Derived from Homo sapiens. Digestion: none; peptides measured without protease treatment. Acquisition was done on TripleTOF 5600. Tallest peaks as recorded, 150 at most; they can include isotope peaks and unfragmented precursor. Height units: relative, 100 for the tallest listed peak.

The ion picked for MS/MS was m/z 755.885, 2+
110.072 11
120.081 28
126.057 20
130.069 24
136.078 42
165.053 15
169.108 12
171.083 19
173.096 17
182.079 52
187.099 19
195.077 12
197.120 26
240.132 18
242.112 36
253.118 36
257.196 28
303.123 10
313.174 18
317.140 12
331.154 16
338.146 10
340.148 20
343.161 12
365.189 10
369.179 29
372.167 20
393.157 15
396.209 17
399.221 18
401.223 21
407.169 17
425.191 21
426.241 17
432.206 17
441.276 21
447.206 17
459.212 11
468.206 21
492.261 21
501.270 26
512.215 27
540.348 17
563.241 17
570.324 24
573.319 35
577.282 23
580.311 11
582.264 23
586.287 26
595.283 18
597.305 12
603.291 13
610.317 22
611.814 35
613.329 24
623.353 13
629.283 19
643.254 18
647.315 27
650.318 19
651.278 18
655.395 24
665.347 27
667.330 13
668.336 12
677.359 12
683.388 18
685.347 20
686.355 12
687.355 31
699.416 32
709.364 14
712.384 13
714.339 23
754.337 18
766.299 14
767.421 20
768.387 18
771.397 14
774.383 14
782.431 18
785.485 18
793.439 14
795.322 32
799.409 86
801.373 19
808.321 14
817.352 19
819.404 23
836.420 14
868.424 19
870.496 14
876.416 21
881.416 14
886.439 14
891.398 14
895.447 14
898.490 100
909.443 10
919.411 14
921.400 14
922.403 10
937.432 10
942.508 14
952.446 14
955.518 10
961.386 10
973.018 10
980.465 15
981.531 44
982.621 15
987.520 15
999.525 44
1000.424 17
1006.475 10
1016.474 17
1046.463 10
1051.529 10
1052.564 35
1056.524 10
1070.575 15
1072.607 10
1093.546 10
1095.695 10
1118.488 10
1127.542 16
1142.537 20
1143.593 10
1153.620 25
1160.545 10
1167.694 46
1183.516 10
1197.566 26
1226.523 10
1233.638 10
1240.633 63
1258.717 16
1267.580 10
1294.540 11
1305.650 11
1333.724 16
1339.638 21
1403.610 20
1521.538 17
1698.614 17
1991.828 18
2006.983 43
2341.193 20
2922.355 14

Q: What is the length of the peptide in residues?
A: Residues: 14.

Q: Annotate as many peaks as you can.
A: 182.079 [y1 +Y]; 253.118 [y2 +A]; 340.148 [y3 +S]; 512.215 [y5 +AT]; 799.409 [b7]; 898.490 [b8 +V]; 999.525 [b9 +T]; 1070.575 [b10 +A]; 586.287 [b11++ +T]; 665.347 [b13++ +SA]; 595.283 [y6-H2O]; 937.432 [y9-H2O]; 667.330 [b6-NH3]; 881.416 [b8-NH3]; 981.531 [b9-H2O]; 1052.564 [b10-H2O]; 1153.620 [b11-H2O]; 577.282 [b11-H2O++]; 1240.633 [b12-H2O]; 343.161 [QDV internal]; 372.167 [GWQ internal]; 136.078 [Imm-Y]

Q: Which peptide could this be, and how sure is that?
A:
#1 IAKGWQDVTATSAY | very strong, 99%

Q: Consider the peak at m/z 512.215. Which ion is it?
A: The ion y5 gives the peak at m/z 512.215; it corresponds to the last 5 residues (ATSAY), charge 1+.

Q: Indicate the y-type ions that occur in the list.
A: y1, y2, y3 and y5.

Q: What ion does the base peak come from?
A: At m/z 898.490: b8, corresponding to the first 8 residues (IAKGWQDV), charge 1+.

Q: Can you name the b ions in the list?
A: b7, b8, b9, b10, b11 and b13.